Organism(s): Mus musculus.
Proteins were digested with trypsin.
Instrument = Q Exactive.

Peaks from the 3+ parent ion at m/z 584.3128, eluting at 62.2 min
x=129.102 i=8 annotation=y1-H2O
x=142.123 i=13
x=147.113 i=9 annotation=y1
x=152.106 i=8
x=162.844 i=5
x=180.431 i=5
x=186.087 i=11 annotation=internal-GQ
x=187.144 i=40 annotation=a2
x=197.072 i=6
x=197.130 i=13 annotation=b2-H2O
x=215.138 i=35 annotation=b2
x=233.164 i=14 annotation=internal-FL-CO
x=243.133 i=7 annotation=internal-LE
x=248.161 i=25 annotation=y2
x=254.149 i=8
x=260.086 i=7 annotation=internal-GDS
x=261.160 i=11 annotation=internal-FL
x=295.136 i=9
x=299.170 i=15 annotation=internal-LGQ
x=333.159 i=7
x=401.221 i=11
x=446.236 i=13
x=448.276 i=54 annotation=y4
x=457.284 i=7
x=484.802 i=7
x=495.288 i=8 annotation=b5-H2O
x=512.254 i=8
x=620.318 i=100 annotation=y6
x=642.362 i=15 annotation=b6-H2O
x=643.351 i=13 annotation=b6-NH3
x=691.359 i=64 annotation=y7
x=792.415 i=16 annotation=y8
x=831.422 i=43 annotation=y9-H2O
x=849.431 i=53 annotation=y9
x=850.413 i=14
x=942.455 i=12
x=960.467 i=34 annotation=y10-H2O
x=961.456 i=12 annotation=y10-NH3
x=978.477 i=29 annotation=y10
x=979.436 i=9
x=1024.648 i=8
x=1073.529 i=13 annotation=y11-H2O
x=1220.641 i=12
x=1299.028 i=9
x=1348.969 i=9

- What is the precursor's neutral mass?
  Neutral mass = 3 × (m/z − 1.00728) = 1749.917 Da.

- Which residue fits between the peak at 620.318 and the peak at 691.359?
  The two peaks differ by 71.041; this matches alanine (A), residue mass 71.037.

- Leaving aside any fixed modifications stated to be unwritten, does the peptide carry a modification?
  Negative.

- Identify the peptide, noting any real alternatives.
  {"LTLGQFLEGTAGDSLTK": 0.99}

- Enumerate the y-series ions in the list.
  y1, y2, y4, y6, y7, y8, y9 and y10.